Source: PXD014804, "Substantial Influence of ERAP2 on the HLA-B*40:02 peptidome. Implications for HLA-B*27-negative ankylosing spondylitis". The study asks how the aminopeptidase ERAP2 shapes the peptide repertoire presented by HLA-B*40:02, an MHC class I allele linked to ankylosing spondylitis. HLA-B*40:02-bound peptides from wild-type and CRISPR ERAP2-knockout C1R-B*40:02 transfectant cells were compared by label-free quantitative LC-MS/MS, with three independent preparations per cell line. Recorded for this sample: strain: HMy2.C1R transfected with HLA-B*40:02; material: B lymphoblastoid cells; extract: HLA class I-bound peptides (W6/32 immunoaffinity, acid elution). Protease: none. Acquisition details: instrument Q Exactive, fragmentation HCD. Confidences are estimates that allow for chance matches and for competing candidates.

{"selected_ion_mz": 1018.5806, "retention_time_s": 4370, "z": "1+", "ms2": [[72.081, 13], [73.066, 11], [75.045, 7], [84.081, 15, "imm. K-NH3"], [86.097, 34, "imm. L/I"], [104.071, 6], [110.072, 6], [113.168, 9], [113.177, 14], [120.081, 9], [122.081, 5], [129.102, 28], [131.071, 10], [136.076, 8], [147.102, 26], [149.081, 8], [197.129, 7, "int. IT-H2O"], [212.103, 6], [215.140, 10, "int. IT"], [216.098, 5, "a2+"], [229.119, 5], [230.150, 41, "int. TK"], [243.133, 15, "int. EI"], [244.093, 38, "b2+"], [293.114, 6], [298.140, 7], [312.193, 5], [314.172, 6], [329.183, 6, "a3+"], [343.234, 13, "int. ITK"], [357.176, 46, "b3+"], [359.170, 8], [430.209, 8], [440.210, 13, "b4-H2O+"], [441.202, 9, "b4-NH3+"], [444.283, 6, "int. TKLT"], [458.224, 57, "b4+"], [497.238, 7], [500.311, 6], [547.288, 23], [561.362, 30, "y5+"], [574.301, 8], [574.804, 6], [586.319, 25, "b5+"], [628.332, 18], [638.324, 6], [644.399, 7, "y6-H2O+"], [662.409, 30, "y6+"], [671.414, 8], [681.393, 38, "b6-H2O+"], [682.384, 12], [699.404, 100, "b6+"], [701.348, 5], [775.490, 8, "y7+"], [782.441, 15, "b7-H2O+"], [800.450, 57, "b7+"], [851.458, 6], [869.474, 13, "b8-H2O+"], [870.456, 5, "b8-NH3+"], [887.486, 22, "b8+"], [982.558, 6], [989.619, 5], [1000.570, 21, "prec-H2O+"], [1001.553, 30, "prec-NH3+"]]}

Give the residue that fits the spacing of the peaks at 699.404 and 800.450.
The gap amounts to 101.046; the matching residue is threonine (T) at residue mass 101.048.

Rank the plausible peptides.
NEITKLTSL (confident)

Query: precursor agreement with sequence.
By calculation the m/z is 1018.5779, which means an error of +2.6 ppm.